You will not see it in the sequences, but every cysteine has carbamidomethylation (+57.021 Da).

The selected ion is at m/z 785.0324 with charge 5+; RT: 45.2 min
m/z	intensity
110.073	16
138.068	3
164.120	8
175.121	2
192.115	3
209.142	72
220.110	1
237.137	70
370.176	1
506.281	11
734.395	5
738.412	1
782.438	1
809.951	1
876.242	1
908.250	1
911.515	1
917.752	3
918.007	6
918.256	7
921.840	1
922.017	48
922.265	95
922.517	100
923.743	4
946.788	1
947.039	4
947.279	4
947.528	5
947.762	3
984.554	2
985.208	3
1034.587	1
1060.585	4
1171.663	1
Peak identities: 175.12 y1 | 506.28 y4 | 734.40 y6 | 809.95 y13 2+ | 237.14 b2 | 209.14 a2 | 370.18 internal-PSGQ | 110.07 immonium H
Likeliest peptide: HVPSGQIMAVKRIRATVNSQEQKRLLMDLDISMR (uncertain)
Observed mass: 3920.126 Da

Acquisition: Source species: Homo sapiens. Proteolytic enzyme: trypsin. Peptide fragmentation: HCD.